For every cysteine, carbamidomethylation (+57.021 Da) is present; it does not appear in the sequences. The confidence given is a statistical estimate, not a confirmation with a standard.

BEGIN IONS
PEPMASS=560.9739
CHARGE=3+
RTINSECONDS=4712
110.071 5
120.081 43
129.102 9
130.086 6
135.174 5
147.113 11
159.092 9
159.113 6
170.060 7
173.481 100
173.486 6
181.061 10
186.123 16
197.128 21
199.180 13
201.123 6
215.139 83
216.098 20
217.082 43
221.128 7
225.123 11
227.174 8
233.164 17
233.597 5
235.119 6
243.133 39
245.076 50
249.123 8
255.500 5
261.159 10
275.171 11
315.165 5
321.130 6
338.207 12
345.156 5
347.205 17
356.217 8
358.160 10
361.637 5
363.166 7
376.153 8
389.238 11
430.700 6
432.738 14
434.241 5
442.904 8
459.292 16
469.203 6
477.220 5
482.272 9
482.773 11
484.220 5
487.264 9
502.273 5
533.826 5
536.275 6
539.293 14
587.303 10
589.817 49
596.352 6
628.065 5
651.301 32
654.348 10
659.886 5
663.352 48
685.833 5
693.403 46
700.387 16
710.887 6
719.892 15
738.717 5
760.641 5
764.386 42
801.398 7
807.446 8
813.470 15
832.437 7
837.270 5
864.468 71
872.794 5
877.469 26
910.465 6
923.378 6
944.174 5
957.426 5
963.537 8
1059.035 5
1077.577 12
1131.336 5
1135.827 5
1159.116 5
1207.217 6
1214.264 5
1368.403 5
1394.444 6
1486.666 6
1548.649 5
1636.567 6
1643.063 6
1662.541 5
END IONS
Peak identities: {"110.071": "imm H", "120.081": "imm F", "129.102": "y1-H2O", "130.086": "y1-NH3", "147.113": "y1", "199.180": "internal-II-CO", "201.123": "y2-NH3", "215.139": "a2", "216.098": "internal-TN", "221.128": "internal-FT-CO", "225.123": "b2-H2O", "227.174": "internal-II", "233.164": "internal-IF-CO", "235.119": "internal-PH", "243.133": "b2", "249.123": "internal-FT", "261.159": "internal-IF", "275.171": "y3", "315.165": "internal-TNV", "338.207": "b3-H2O", "345.156": "internal-FTN-H2O", "347.205": "y7++", "356.217": "b3", "363.166": "internal-FTN", "432.738": "y9++", "459.292": "y5", "482.272": "y10++", "482.773": "y10++ isotope", "539.293": "y11++", "589.817": "y12++", "596.352": "y6", "654.348": "y13-H2O++", "663.352": "y13++", "693.403": "y7", "710.887": "y14-H2O++", "719.892": "y14++", "807.446": "y8", "864.468": "y9", "963.537": "y10", "1077.577": "y11"}
Match: EIIFTNVGNPHALGAK (prob. 0.90)
Molecular formula: C76H121N21O22
Theoretical neutral mass: 1679.8995 Da
Error: +0.2 ppm
Backbone bonds with an ion: 12 of 15
Neutral mass: 1679.900 Da
Stretches of unproven order: E1-I2, A12-L13, G14-A15

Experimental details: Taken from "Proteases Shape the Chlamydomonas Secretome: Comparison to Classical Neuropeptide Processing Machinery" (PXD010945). Sample organism: Chlamydomonas reinhardtii. Recorded for this sample: material: soluble secretome of mating gametes; extract: SDS-PAGE gel slice, tryptic digest. The proteins underwent trypsin digestion. Instrument: Orbitrap Fusion (fragmentation by HCD).